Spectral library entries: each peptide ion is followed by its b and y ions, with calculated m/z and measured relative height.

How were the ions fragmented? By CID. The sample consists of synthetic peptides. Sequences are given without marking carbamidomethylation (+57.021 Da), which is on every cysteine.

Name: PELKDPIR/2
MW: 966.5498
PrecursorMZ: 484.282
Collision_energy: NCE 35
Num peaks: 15
175.119 6 y1+
227.103 24 b2+
234.644 3 b4++
314.692 5 y5++
340.187 13 b3+
371.235 11 y6++
385.256 100 y3+
435.756 5 y7++
468.282 8 b4+
500.283 16 y4+
583.309 53 b5+
628.378 19 y5+
741.462 44 y6+
793.445 4 b7+
870.504 3 y7+

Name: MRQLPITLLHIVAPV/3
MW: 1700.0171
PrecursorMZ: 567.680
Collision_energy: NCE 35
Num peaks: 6
215.139 11 y2+
286.176 10 y3+
529.292 6 b4+
658.897 2 b11++
708.431 67 b12++
743.950 100 b13++

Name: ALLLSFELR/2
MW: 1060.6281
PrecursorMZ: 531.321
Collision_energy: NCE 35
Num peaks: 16
175.119 2 y1+
185.128 18 b2+
288.203 8 y2+
298.213 45 b3+
411.297 34 b4+
417.246 12 y3+
439.261 40 y7++
495.803 2 y8++
498.329 20 b5+
564.314 36 y4+
645.397 5 b6+
651.346 100 y5+
764.430 63 y6+
774.440 6 b7+
877.514 52 y7+
887.524 6 b8+